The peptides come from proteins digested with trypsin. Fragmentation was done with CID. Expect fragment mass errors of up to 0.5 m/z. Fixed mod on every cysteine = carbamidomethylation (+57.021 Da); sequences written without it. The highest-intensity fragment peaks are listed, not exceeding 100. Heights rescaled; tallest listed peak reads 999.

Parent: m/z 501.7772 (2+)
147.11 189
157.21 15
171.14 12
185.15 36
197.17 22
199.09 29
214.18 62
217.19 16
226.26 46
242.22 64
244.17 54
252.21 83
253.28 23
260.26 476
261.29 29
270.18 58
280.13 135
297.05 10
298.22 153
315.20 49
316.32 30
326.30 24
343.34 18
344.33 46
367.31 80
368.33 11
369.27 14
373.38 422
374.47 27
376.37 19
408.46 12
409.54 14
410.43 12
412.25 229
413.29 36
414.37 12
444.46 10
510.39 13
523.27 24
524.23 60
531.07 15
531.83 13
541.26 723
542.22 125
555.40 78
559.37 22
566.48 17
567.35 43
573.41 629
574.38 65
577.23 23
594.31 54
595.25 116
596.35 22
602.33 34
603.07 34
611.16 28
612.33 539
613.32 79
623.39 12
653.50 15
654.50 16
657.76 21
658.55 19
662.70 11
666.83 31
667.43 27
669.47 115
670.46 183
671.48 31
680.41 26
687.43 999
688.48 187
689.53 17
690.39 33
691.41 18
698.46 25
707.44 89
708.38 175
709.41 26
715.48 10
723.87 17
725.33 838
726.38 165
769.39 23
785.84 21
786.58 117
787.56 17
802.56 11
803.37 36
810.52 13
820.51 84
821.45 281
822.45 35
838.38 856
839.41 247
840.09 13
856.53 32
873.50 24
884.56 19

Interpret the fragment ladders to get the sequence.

Since the precursor at m/z 501.7772 has charge 2+, its neutral mass is 1001.540 Da.

Stepping through the y ions from the C-terminus, beginning from water plus a proton (19.018):
y1 147.11: +128.09 = K/Q
y2 260.26: +113.15 = L/I
y3 373.38: +113.12 = L/I
y5 573.41: +200.03 = a gap, perhaps A + E, or L/I + S, or T + V
y6 687.43: +114.02 = N
y7 786.58: +99.15 = V
y8 873.50: +86.92 = S
What remains between the final y ion and the whole peptide (MH+)? 129.05 = E

Result: ESVN[gap 200.03]LL(K/Q), incomplete where a mass is shown. I and L are not distinguished.

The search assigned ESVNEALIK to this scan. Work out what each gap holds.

EA weighs 200.080, for the gap of 200.03.
Peptide mass: 1001.539 Da (calculated).

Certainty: confident
Ions assigned: y6 at 687.43, b8-H2O at 838.38, b7-H2O at 725.33, b5-H2O at 541.26, y5 at 573.41, b6-H2O at 612.33, y2 at 260.26, y3 at 373.38, b8-H2O 13C at 839.41, b4-H2O at 412.25, y1 at 147.11, y6 13C at 688.48, y6-NH3 at 670.46, b3-H2O at 298.22, y7 at 786.58, y6-H2O at 669.47, y5-H2O at 555.40, y5 13C at 574.38, y2-H2O at 242.22, a6 at 602.33, y6-NH3 13C at 671.48, b2-H2O at 199.09, y3 13C at 374.47, y8 at 873.50, b5 at 559.37, y7 13C at 787.56